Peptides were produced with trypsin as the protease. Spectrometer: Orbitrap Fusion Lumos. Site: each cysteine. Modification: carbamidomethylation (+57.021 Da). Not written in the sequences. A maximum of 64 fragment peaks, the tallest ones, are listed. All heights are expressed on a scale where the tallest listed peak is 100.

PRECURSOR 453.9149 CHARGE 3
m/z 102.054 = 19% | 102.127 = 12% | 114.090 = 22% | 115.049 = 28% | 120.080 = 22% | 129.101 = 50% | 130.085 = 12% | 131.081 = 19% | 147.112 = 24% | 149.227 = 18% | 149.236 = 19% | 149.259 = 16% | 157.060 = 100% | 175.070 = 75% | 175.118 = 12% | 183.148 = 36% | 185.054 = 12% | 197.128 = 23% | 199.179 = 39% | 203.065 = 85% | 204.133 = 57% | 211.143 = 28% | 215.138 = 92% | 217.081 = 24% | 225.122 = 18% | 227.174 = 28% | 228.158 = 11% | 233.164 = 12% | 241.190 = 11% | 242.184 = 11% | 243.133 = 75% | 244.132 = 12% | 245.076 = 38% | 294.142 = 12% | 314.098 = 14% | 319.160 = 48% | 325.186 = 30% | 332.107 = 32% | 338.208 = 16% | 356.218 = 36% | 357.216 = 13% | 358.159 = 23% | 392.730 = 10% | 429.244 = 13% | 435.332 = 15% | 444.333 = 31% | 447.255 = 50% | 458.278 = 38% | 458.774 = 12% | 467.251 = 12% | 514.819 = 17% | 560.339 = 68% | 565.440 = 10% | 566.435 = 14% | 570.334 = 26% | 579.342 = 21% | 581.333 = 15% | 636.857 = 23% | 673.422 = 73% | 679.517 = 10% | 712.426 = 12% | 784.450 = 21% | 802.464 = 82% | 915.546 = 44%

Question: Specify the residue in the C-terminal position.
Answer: K (lysine).

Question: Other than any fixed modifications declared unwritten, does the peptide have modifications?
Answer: No, none to report.

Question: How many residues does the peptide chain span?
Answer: Peptide length = 12 residues.

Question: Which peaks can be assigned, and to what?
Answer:
- 215.138: int. EL-CO
- 203.065: b2+
- 802.464: y7+
- 175.070: a2+
- 243.133: int. EL
- 673.422: y6+
- 560.339: y5+
- 204.133: y2+
- 447.255: y4+
- 129.101: y1-H2O+
- 319.160: y3+
- 915.546: y8+
- 199.179: int. LL-CO
- 245.076: int. DE
- 458.278: y8++
- 356.218: int. ELL
- 332.107: b3+
- 227.174: int. LL
- 570.334: y10-H2O++
- 217.081: int. DE-CO
- 147.112: y1+
- 358.159: int. DEL
- 636.857: y11++
- 579.342: y10++
- 784.450: y7-H2O+
- 102.054: immonium E
- 225.122: int. EL-H2O
- 514.819: y9++
- 338.208: int. ELL-H2O
- 314.098: b3-H2O+
- 429.244: y4-H2O+
- 130.085: y1-NH3+
- 185.054: b2-H2O+
- 242.184: int. IK
- 392.730: y7-H2O++

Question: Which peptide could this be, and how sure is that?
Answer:
1. SDELLEIIKDGK - 99%

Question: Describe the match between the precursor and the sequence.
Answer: Using the theoretical m/z of 453.9170, one obtains an error of -4.7 ppm.

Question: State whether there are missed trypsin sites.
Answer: Yes; the enzyme missed 1, after K9.

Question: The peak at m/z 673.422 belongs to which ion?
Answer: m/z 673.422 is labelled y6+, which refers to the last 6 residues (IIKDGK), charge 1+.

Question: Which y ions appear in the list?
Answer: y1, y2, y3, y4, y5, y6, y7, y8, y9, y10 and y11.